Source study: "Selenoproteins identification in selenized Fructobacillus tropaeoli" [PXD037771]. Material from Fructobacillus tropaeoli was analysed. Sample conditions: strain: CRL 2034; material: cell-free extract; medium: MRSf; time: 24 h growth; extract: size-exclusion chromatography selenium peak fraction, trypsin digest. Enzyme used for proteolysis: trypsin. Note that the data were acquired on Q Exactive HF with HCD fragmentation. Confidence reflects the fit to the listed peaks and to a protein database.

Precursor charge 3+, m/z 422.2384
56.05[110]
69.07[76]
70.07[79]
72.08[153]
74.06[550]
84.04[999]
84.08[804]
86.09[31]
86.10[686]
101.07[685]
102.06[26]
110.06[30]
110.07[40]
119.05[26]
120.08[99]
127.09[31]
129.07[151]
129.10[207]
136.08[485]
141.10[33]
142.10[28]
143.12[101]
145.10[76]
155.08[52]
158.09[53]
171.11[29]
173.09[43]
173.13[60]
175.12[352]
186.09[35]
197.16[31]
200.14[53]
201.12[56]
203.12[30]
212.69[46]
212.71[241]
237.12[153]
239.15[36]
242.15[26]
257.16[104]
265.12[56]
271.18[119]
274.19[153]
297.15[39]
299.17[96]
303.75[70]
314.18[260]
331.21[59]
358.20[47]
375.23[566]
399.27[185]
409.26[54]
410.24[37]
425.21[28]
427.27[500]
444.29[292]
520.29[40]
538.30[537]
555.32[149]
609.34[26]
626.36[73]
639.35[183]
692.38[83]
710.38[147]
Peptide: KGAGIQATYTVR
Probability: 99%
Chemical formula: C55H93N17O17
Cleavages seen: 9 of 11
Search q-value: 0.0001
Source protein: Large ribosomal subunit protein bL19 (rplS, A0A3F3GX72)
Observed mass: 1263.693 Da
Order taken from the database: K1-A3
Fragment ions:
mz,ion
175.12,y1+
274.19,y2+
375.23,y3+
538.30,y4+
639.35,y5+
710.38,y6+
257.16,b3+
314.18,b4+
427.27,b5+
555.32,b6+
626.36,b7+
158.09,y1-NH3+
358.20,y3-NH3+
520.29,y4-H2O+
692.38,y6-H2O+
239.15,b3-H2O+
297.15,b4-NH3+
409.26,b5-H2O+
410.24,b5-NH3+
609.34,b7-NH3+
399.27,a5+
129.07,int. GA
143.12,int. GI-CO
145.10,int. AT-CO
155.08,int. AT-H2O
171.11,int. GI
173.09,int. AT
173.13,int. TV-CO
186.09,int. GAG
201.12,int. TV
237.12,int. TY-CO
242.15,int. IQ
265.12,int. TY
299.17,int. GIQ
72.08,V immonium
74.06,T immonium
84.04,Q-NH3 immonium
84.08,K-NH3 immonium
86.10,L/I immonium
101.07,Q immonium
136.08,Y immonium